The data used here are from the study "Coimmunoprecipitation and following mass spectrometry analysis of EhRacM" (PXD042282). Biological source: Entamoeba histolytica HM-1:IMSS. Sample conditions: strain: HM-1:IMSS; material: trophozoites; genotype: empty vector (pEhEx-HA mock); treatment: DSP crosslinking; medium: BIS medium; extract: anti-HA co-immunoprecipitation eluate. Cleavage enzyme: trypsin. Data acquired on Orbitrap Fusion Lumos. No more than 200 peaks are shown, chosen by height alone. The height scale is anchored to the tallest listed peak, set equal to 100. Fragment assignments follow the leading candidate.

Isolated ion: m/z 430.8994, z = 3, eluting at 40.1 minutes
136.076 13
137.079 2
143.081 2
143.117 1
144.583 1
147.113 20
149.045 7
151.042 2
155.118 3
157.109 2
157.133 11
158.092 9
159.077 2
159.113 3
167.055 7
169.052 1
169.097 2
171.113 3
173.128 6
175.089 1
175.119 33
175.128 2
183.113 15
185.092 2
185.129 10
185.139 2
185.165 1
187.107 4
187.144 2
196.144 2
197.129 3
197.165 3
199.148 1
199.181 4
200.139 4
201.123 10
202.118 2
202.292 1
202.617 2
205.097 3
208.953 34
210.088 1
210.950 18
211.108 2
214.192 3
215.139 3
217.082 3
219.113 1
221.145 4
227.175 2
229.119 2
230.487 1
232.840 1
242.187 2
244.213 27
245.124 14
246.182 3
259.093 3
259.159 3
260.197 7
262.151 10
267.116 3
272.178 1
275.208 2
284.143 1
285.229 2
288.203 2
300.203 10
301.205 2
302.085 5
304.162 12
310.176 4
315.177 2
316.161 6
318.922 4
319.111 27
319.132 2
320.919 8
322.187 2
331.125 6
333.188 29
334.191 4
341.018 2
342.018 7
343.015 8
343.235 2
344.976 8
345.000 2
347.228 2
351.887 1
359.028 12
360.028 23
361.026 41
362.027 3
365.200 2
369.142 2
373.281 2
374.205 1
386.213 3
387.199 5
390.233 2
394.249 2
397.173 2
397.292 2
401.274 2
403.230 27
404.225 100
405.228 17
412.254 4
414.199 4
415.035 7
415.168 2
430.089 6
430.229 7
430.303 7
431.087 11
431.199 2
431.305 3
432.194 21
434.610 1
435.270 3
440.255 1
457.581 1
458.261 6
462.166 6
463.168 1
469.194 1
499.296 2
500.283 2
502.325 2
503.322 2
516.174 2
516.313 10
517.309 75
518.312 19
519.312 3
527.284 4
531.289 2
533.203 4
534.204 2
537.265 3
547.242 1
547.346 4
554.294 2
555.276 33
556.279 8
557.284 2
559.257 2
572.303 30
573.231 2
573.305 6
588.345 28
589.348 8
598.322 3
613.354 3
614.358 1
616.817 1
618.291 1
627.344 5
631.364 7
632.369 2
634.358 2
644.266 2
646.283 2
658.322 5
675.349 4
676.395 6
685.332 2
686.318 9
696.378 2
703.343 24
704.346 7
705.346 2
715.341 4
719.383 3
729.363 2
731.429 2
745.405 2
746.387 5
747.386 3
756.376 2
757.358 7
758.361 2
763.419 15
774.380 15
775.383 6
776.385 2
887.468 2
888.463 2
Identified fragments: 175.119 = y1 +R, 262.151 = y2 +S, 333.188 = y3 +A, 404.225 = y4 +A, 202.617 = y4(2+), 517.309 = y5 +I, 259.159 = y5(2+), 588.345 = y6 +A, 719.383 = y7 +M, 242.187 = b2 +KI, 343.235 = b3 +T, 458.261 = b4 +D, 572.303 = b5 +N, 703.343 = b6 +M, 774.380 = b7 +A, 887.468 = b8 +I, 157.109 = y1-18, 158.092 = y1-17, 245.124 = y2-17, 315.177 = y3-18, 316.161 = y3-17, 386.213 = y4-18, 387.199 = y4-17, 499.296 = y5-18, 500.283 = y5-17, 440.255 = b4-18, 554.294 = b5-18, 555.276 = b5-17, 685.332 = b6-18, 686.318 = b6-17, 756.376 = b7-18, 757.358 = b7-17, 214.192 = a2, 675.349 = a6, 746.387 = a7, 143.081 = int AA, 157.133 = int AI-28, 159.077 = int AS, 185.129 = int AI, 187.144 = int IT-28, 197.129 = int IT-18, 215.139 = int IT, 217.082 = int TD, 331.125 = int TDN, 462.166 = int TDNM, 334.191 = y3 13C, 405.228 = y4 13C, 463.168 = int TDNM 13C, 518.312 = y5 13C, 519.312 = y5 13C2, 556.279 = b5-17 13C, 557.284 = b5-17 13C2, 573.305 = b5 13C, 589.348 = y6 13C, 704.346 = b6 13C, 705.346 = b6 13C2, 747.386 = a7 13C, 758.361 = b7-17 13C, 775.383 = b7 13C, 776.385 = b7 13C2
Top hit: KITDNMAIAASR, secure
Chemical formula: C53H95N17O18S
Theoretical neutral mass: 1289.6762 Da
Bond coverage: 10 of 11
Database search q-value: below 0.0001
Measured neutral mass: 1289.676 Da
Stretches of unproven order: K1-I2